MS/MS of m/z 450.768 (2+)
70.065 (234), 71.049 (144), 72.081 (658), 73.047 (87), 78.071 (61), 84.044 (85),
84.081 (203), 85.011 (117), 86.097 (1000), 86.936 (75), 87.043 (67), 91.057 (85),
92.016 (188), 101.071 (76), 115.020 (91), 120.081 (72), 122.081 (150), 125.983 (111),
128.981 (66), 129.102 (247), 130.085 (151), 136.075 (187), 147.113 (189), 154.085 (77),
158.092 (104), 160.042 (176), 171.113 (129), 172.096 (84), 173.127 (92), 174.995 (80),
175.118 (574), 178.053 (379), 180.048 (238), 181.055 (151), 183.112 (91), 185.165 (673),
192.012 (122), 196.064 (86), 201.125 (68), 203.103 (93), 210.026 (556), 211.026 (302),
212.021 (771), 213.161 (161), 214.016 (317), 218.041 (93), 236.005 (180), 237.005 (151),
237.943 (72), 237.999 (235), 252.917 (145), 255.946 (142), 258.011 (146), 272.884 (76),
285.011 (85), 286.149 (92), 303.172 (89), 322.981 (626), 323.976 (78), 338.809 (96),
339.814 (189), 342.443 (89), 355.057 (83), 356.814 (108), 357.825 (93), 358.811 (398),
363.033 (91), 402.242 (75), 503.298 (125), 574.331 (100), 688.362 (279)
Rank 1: VLNATVQR
Confidence: confident
Calculated monoisotopic mass: 899.5189 Da; Explained intensity: 30%; Bond coverage: 6 of 7; Source protein: HECT domain E3 ubiquitin protein ligase 4 (Hectd4, E9Q2E4); Species: Mus musculus; Order not shown by the fragments: V1-L2
Labelled peaks: 175.12 = y1, 303.17 = y2, 402.24 = y3, 503.30 = y4, 574.33 = y5, 688.36 = y6, 213.16 = b2, 158.09 = y1-NH3, 286.15 = y2-NH3, 185.17 = a2, 72.08 = imm V, 84.04 = imm Q-NH3, 86.10 = imm L/I, 101.07 = imm Q

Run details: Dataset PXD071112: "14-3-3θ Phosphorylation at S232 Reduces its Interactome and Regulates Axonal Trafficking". Organism(s): Mus musculus. Recorded for this sample: material: cerebral cortex; genotype: Cre control; sex: male; time: 3 months of age; extract: anti-14-3-3θ immunoprecipitation. Protease: trypsin. Acquired on LTQ Orbitrap Velos with HCD.